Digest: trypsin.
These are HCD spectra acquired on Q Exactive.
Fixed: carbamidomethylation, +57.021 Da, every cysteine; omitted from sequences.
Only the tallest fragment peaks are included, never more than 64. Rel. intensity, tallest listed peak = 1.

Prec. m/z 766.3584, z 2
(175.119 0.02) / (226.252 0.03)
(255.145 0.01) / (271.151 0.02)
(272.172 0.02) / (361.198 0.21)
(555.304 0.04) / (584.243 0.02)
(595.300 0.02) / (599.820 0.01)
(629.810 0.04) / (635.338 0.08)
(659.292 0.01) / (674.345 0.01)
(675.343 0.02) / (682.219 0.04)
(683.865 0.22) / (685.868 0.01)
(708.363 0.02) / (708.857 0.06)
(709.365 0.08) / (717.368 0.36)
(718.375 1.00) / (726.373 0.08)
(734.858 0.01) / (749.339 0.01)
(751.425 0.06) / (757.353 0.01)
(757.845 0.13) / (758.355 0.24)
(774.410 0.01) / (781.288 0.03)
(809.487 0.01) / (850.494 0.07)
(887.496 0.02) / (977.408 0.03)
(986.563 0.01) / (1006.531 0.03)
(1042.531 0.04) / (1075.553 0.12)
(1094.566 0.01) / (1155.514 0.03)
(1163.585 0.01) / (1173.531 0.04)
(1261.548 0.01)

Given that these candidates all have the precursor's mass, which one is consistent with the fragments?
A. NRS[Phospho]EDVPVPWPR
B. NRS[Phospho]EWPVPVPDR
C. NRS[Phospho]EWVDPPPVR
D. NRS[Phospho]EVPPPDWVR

A.

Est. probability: 99%
Fragment ions: y1 = 175.119, y2-NH3 = 255.145, b2 = 271.151, y2 = 272.172, y4 = 555.304, b5-H3PO4 = 584.243, b5 = 682.219, p-H3PO4++ = 717.368, y6 = 751.425, p-H2O++ = 757.353, p-NH3++ = 757.845, b6 = 781.288, y7 = 850.494, b8 = 977.408, y9 = 1094.566, y10-H3PO4 = 1163.585